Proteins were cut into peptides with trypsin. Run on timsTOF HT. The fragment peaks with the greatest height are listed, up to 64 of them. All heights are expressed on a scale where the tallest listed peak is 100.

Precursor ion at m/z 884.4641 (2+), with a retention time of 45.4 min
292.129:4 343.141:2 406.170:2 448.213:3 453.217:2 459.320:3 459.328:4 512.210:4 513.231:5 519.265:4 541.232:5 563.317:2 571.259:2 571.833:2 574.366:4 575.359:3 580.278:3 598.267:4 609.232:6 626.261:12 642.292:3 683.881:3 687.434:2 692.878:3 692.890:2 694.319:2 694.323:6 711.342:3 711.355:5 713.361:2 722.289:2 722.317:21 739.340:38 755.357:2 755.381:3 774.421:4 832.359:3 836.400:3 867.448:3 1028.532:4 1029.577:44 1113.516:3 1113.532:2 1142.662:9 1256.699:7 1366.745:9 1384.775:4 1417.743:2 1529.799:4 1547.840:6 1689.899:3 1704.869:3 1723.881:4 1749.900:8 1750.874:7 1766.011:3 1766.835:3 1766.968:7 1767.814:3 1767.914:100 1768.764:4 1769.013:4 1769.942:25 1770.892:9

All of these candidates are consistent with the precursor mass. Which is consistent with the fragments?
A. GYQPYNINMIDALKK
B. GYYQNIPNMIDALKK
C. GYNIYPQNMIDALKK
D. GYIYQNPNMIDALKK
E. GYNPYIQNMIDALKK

Option B: GYYQNIPNMIDALKK.

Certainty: 0.99
Assigned peaks: 1767.914 precursor, 1029.577 y9, 739.340 b6, 722.317 b6-NH3, 626.261 b5, 1142.662 y10, 1366.745 y12-H2O, 1256.699 y11, 609.232 b5-NH3, 1547.840 y13, 1384.775 y12, 1529.799 y13-H2O, 292.129 YQ internal, 512.210 b4, 459.328 y4, 574.366 y5, 774.421 y13^2+, 598.267 a5, 683.881 y12-H2O^2+, 642.292 PNMIDA internal, 836.400 b7, 571.259 PNMID internal, 687.434 y6, 563.317 y10-NH3^2+, 343.141 PNM internal, 692.890 y12^2+, 571.833 y10^2+, 406.170 YQN internal